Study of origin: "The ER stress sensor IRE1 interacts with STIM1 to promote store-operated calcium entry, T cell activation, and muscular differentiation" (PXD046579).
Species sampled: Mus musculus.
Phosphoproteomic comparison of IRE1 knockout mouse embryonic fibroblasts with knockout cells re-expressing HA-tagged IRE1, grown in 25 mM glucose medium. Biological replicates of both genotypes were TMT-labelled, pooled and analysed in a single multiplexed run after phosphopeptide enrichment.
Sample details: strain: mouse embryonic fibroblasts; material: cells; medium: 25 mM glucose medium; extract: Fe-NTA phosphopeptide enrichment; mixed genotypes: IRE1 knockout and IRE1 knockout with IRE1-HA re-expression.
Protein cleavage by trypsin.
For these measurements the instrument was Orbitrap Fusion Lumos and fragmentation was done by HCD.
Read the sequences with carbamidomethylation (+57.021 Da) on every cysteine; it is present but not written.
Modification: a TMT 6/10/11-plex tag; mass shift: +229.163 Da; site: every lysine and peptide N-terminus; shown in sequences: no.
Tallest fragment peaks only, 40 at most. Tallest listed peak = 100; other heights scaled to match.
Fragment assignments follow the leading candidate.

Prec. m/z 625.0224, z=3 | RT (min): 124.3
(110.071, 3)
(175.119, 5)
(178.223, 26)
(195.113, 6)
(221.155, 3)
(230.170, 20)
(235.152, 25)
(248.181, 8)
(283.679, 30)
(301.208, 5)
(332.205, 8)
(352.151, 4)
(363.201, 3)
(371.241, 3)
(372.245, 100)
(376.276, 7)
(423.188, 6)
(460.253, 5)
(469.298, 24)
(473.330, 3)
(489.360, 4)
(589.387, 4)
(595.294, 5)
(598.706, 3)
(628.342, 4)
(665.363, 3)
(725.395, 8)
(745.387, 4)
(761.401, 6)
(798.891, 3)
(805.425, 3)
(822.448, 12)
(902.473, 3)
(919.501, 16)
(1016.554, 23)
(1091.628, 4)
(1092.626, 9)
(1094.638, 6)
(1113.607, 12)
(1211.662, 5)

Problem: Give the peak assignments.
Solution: 175.119 = y1 | 195.113 = int(PP) | 230.170 = intact tag | 301.208 = b1 | 363.201 = y7(2+) | 372.245 = b2 | 460.253 = y9(2+) | 469.298 = b3 | 628.342 = y6 | 725.395 = y7 | 805.425 = y8-NH3 | 822.448 = y8 | 902.473 = y9-NH3 | 919.501 = y9 | 1016.554 = y10 | 1113.607 = y11

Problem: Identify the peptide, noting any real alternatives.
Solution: AAPPPPPPPPPPLGADR
Reliability: almost certain

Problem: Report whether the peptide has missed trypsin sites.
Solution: None present.

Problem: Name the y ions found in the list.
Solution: y1, y6, y7, y8, y9, y10 and y11.

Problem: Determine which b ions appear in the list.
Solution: b1, b2 and b3.

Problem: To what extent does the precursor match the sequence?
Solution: The m/z should be 625.0226 in theory, so the error is -0.4 ppm.